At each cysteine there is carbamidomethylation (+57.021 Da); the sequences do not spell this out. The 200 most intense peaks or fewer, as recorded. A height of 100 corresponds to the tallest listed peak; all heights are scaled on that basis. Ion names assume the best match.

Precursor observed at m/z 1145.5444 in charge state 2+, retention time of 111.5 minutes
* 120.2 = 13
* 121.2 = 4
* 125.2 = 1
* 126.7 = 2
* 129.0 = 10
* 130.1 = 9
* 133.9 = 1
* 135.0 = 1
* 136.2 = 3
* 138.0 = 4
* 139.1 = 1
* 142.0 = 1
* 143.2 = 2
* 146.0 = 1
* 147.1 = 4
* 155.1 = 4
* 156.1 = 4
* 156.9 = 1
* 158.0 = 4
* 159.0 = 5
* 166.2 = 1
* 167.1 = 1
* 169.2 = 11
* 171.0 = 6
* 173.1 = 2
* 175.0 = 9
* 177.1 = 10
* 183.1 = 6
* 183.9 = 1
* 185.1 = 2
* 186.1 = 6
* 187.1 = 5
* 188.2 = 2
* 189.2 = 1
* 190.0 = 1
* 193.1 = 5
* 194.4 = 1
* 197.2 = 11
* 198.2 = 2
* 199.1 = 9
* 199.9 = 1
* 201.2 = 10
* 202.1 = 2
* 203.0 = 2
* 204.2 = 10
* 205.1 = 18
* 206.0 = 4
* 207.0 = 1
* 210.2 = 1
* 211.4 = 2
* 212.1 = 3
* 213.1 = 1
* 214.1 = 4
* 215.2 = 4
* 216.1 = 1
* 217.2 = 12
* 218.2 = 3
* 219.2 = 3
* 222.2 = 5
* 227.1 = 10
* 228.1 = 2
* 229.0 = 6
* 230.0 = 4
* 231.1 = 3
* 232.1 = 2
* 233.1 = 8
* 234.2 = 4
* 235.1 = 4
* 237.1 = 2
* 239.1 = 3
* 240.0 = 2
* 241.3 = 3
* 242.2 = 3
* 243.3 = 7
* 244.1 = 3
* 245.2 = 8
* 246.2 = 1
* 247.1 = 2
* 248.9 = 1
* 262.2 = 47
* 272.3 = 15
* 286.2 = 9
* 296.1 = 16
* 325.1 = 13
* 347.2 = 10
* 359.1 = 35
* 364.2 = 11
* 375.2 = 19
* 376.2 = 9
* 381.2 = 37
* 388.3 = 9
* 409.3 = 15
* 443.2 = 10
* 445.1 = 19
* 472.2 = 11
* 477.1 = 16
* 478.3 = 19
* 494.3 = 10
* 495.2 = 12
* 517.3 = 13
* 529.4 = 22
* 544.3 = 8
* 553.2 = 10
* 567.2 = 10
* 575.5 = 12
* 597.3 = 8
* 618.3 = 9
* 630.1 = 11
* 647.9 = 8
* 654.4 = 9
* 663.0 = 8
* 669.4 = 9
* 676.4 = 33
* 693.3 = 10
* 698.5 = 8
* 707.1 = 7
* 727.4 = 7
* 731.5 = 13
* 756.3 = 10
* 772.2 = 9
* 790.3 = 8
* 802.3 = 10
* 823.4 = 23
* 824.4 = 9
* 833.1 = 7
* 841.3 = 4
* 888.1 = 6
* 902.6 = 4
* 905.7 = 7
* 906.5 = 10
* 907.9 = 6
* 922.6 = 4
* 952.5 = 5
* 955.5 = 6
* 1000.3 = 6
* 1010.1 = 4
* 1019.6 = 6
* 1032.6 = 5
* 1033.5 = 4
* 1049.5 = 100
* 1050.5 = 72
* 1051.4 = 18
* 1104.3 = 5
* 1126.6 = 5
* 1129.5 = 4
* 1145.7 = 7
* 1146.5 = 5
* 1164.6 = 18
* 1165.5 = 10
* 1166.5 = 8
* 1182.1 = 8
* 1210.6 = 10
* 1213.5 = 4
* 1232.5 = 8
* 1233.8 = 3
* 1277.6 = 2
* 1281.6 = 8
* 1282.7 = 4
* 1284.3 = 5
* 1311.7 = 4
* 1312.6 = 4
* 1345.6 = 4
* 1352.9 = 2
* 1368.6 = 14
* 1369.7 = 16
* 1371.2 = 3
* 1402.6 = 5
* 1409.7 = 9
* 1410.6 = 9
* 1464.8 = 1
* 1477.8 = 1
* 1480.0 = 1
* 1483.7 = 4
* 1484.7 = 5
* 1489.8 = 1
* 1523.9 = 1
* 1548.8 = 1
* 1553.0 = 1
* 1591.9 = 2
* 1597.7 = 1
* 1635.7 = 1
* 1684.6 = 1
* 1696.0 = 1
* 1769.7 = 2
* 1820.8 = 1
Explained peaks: y1-NH3 = 158.0; y1 = 175.0; a2 = 177.1; b2 = 205.1; b3 = 262.2; y2 = 272.3; y3 = 359.1; a4 = 381.2; b4 = 409.3; y4 = 472.2; a5 = 494.3; y5 = 529.4; y6 = 676.4; y7 = 823.4; y7 iso1 = 824.4; b9 = 922.6; y8 = 952.5; y9-NH3 = 1032.6; y9-NH3 iso1 = 1033.5; y9 = 1049.5; y9 iso1 = 1050.5; b11 = 1126.6; y10 = 1164.6; y10 iso1 = 1165.5; a12 = 1213.5; y11 = 1311.7; y12 = 1368.6; y13 = 1483.7; y13 iso1 = 1484.7
Matches:
* FGGFLDGIDGFDPEFFGISPR: confident, 99%
Modifications: none
Elemental formula: C109H148N24O31
Calculated mass: 2289.0742 Da
Precursor error: +0.0 ppm
Intensity explained: 38%
Cleavages seen: 16 of 20
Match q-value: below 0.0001
Measured neutral mass: 2289.074 Da
Order not shown by the fragments: F1-G2, L5-I8

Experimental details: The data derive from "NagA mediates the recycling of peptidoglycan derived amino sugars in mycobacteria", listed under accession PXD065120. Species: Mycolicibacterium smegmatis. Recorded for this sample: material: whole cells; medium: Middlebrook 7H9; time: mid-exponential phase (OD600 0.8); genotype: wild type. Digestion enzyme: trypsin. The mass spectrometer used for acquisition was Orbitrap Fusion. Fragment masses are of low resolution, good to about 0.5 m/z.